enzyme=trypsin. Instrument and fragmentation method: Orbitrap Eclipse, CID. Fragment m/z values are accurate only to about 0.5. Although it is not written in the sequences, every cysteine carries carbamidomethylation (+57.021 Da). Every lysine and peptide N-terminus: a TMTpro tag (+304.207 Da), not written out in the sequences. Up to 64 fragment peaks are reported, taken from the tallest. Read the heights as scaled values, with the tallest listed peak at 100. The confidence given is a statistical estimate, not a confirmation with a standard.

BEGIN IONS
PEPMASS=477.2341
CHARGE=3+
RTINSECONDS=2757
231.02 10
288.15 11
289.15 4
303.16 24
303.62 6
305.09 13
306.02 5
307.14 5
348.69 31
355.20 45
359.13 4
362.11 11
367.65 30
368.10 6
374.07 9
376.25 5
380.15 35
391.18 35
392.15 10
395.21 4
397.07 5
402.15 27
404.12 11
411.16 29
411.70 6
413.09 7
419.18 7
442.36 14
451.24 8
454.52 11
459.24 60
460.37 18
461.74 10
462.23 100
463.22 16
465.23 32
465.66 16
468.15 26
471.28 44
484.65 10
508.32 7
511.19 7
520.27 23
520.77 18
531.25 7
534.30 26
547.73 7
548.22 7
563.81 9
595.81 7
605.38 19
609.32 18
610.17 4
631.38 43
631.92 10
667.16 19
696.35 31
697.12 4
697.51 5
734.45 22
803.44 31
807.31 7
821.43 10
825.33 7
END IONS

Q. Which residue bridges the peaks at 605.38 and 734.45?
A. Gap: 129.07 | Match: glutamate (E) | Residue mass: 129.04

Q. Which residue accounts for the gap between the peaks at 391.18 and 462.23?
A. Peak-to-peak difference 71.05; matches alanine (A), residue mass 71.04.

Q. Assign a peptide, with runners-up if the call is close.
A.
1. NDAESFASER: 99%

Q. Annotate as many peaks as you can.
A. 462.23: y4, 471.28: precursor-H2O^3, 391.18: y3, 696.35: y6, 803.44: b5-H2O, 348.69: y6^2, 411.16: b5^2, 534.30: b2, 520.27: b7^2, 734.45: b4, 605.38: b3, 609.32: y5, 463.22: y4 13C, 305.09: y5^2, 821.43: b5, 392.15: y3 13C, 563.81: b8^2, 825.33: y7, 419.18: b1, 610.17: y5 13C

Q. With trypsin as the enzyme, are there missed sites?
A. No missed cleavages.